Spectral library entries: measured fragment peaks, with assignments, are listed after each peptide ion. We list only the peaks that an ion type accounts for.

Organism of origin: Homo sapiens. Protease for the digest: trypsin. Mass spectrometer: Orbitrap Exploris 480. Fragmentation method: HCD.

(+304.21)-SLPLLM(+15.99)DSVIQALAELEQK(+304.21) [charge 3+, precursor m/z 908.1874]
242.149 186 int(IQ)
263.069 200 int(M(+15.99)D)
305.214 184 whole tag
313.186 241 int(IQA)
376.153 149 int(LM(+15.99)D)
392.246 131 b1
451.319 682 y1
505.329 790 b2
562.350 186 y2-NH3
579.377 591 y2
586.289 167 int(PLLM(+15.99)D)
690.410 119 y3-H2O
708.419 540 y3
715.466 999 b4
821.503 429 y4
828.549 977 b5
932.535 106 y5-H2O
950.546 352 y5
975.584 172 b6
1021.582 440 y6
1134.667 187 y7
1177.645 146 b8
1205.709 133 y8
1276.711 243 b9
1389.798 130 b10
Estimated confidence: confident

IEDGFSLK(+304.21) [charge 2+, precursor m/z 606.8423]
120.081 651 immonium F
215.139 441 a2
227.066 89 int(ED-H2O)
243.133 237 b2
245.076 47 int(ED)
274.118 67 int(GFS-H2O)
284.087 59 int(EDG-H2O)
292.129 72 int(GFS)
302.098 91 int(EDG)
305.214 166 whole tag
320.123 103 int(DGF)
358.160 86 b3
451.319 999 y1
564.403 455 y2
633.423 55 y3-H2O
651.435 866 y3
798.503 126 y4
855.524 164 y5
970.551 206 y6
Estimated confidence: confident

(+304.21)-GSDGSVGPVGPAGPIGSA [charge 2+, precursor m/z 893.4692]
155.081 462 int(GP)
183.149 508 int(PI-CO)
211.144 158 int(PI)
226.118 226 int(GPA)
268.165 232 int(GPI)
283.139 191 int(GPAG)
305.214 266 whole tag
444.245 320 y5
493.276 294 int(PAGPIG)
501.266 246 y6
564.294 355 b3
669.355 171 y8
680.351 194 a5
690.335 185 b5-H2O
708.346 653 b5
726.377 323 y9
779.419 296 a6
789.402 273 b6-H2O
807.415 811 b6
864.436 999 b7
961.489 125 b8
1032.562 356 a9
1060.557 774 b9
1117.580 449 b10
1285.669 199 b12
1342.692 141 b13
Estimated confidence: confident

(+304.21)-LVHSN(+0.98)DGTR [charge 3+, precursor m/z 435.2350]
110.071 999 immonium H
112.087 35 immonium R-NH3
158.092 62 y1-NH3
175.119 162 y1
225.098 26 int(HS)
305.214 129 whole tag
327.716 36 b3^2+
333.188 238 y3
385.164 46 y7-H2O^2+
390.303 101 a1
394.169 65 y7^2+
418.298 386 b1
429.231 35 precursor-H2O^3+
448.214 128 y4
489.371 56 a2
517.366 381 b2
563.241 72 y5
650.273 324 y6
769.321 29 y7-H2O
787.331 117 y7
886.399 48 y8
Estimated confidence: confident